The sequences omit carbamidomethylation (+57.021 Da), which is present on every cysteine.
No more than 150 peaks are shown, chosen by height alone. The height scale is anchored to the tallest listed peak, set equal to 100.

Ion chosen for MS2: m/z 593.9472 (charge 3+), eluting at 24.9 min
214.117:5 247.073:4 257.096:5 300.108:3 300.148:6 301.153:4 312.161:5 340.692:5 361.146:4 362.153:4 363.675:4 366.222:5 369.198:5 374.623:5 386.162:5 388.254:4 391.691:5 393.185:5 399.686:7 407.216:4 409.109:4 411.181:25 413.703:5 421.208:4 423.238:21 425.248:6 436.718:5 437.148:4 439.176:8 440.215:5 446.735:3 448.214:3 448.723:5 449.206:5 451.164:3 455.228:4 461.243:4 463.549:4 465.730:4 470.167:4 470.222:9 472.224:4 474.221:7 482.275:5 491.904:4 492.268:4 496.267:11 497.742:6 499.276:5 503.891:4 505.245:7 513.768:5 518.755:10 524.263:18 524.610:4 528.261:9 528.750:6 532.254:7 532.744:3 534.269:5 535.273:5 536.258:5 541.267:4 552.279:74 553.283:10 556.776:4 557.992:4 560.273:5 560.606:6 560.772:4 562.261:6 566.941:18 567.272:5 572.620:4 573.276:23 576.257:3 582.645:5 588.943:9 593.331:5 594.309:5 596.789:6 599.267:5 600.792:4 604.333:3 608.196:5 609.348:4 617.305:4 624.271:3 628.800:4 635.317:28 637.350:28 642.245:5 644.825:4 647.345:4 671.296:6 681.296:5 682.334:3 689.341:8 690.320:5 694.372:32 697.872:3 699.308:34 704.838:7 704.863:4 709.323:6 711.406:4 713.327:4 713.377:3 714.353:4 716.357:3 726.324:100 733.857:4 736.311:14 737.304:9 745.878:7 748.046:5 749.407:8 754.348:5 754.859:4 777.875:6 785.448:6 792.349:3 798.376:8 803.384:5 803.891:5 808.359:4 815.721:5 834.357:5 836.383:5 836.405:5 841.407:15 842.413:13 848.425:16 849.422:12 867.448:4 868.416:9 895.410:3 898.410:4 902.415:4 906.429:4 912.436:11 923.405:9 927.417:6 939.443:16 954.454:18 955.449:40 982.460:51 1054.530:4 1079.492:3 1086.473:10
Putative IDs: none found
Measured neutral mass: 1778.820 Da

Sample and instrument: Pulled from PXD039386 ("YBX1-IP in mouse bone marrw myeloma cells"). Sample: Mus musculus. Sample details: material: bone marrow myeloma cells; treatment: immunoprecipitation with anti-YBX1 antibody; extract: YBX1 immunoprecipitate, in-gel trypsin digest. The enzyme used for digestion was trypsin. Precursors were fragmented using CID; instrument: Q Exactive HF.